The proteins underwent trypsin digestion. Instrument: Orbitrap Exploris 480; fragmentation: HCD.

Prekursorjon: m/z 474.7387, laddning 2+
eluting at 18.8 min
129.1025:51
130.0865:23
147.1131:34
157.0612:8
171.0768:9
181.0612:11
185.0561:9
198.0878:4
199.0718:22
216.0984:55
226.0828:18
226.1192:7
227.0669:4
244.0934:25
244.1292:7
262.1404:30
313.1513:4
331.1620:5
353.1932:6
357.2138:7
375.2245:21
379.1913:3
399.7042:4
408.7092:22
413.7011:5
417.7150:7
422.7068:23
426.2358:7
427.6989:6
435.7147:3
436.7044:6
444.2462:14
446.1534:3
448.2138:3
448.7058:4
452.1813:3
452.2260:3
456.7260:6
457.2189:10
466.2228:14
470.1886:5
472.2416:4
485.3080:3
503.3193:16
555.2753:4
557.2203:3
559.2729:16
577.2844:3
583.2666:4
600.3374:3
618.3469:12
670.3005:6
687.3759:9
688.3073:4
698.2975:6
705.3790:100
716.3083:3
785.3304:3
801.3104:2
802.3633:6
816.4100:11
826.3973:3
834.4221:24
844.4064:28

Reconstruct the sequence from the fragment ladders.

The 2+ precursor ion, m/z 474.7387, has neutral mass 947.463 Da.

The y series is read from the C-terminus and starts from water plus a proton (19.018):
y1 147.1131: +128.0953 = K
y2 262.1404: +115.0273 = D
y3 375.2245: +113.0841 = L/I
y4 503.3193: +128.0948 = K
y5 618.3469: +115.0276 = D
y6 705.3790: +87.0321 = S
y7 834.4221: +129.0431 = E
From the last y ion up to MH+: 114.05 = N

b series, N-terminal end first, starting from the mass of a proton (1.007):
b2 244.0934: +243.0861 = possibly D + Q, or E + N, or G + W (order not shown)
b4 446.1534: +202.0600 = possibly A + M, or D + S (order not shown)
b? 802.3633: +356.2099 = a gap (residues unknown)
From the last b ion up to MH+ less water: 128.10 = K

Peptide: NESDKLDK | calculated mass: 947.456 Da. Telling L from I takes more than these masses.

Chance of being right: 90%
Peak annotations: 705.3790 y6, 216.0984 a2, 129.1025 y1-H2O, 147.1131 y1, 262.1404 y2, 244.0934 b2, 834.4221 y7, 130.0865 y1-NH3, 408.7092 y7-H2O 2+, 375.2245 y3, 226.0828 b2-H2O, 503.3193 y4, 444.2462 int. SDKL, 466.2228 precursor-NH3 2+, 618.3469 y5, 816.4100 y7-H2O, 417.7150 y7 2+, 244.1292 y2-H2O, 357.2138 y3-H2O, 353.1932 y6 2+, 670.3005 b6-NH3, 802.3633 b7, 331.1620 int. SDK, 227.0669 b2-NH3, 313.1513 int. SDK-H2O, 472.2416 int. DKLD, 785.3304 b7-NH3, 600.3374 y5-H2O, 446.1534 b4, 485.3080 y4-H2O, 557.2203 b5-NH3